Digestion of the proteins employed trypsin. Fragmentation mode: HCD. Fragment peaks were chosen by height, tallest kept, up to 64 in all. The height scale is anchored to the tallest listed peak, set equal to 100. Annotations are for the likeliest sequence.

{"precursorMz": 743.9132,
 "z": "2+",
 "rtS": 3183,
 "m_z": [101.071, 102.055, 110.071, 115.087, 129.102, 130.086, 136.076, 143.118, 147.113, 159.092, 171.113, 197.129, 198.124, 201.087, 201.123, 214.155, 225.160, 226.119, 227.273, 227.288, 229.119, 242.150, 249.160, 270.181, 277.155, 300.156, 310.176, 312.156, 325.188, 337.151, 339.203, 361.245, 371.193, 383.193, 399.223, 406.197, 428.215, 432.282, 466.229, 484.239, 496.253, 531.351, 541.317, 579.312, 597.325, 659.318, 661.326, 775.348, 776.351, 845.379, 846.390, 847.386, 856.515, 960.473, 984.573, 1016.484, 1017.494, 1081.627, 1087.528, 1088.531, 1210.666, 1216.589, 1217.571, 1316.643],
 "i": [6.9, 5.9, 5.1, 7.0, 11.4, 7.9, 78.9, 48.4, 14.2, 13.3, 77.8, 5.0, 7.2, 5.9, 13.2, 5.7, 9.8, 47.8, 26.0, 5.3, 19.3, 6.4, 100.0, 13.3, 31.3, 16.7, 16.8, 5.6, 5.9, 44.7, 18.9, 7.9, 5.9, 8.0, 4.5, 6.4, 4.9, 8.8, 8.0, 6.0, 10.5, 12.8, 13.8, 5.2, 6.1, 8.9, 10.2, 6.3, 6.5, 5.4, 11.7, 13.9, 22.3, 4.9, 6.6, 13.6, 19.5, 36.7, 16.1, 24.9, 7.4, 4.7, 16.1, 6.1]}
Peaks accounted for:
ion	m/z
y1 +K	147.113
y3 +TL	361.245
y4 +A	432.282
y5 +V	531.351
y8 +LPD	856.515
y9 +Q	984.573
y10 +P	1081.627
y10²⁺	541.317
y11 +E	1210.666
b2 +YI	277.155
b3 +E	406.197
y1-H2O	129.102
y1-NH3	130.086
y11-NH3²⁺	597.325
a2	249.160
int PDV	312.156
int PQL	339.203
int PDVA	383.193
int PDVAT	484.239
imm. Q	101.071
imm. E	102.055
imm. Y	136.076
Interpretation: YIEPQLPDVATLK
ID confidence: 99%
Other contenders: n/a
Mods: none
Explained intensity: 41%
Cleavages seen: 8 of 12
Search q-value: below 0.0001
Observed mass: 1485.812 Da
Order taken from the database: Y1-I2, L6-D8, T11-L12
Probable second peptide in the scan: VAVEAGIADYWYK/2 at m/z 742.87, with b2 171.113, b3 270.181, y2 310.176, b4 399.223, y3 496.253, y4 659.318, y6 845.379